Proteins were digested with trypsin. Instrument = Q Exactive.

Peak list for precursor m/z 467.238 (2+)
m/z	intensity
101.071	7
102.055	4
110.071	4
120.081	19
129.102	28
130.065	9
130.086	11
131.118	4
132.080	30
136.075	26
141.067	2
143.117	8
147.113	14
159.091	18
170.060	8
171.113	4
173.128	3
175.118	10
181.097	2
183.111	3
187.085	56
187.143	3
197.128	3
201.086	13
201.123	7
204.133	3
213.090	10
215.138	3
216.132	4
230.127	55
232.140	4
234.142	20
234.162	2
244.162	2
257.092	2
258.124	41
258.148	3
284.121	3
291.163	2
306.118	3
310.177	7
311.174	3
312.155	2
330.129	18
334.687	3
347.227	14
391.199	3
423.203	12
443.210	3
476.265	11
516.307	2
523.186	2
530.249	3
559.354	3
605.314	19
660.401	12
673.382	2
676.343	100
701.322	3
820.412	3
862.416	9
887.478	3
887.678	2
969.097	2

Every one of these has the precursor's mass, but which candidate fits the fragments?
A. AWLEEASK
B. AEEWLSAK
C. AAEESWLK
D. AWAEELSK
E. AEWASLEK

The answer is D. Matched b and y fragment ions: 5 for A, 4 for B, 2 for C, 8 for D and 4 for E.

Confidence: secure
Ions assigned: 676.343 is y6 | 230.127 is a2 | 258.124 is b2 | 129.102 is y1-H2O | 234.142 is y2 | 605.314 is y5 | 159.091 is Imm-W | 330.129 is internal AEE | 147.113 is y1 | 347.227 is y3 | 201.086 is internal AE | 423.203 is y7-NH3^2+ | 476.265 is y4 | 130.086 is y1-NH3 | 862.416 is y7 | 201.123 is internal LS | 102.055 is Imm-E | 216.132 is y2-H2O | 443.210 is internal AEEL | 183.111 is internal LS-H2O | 173.128 is internal LS-CO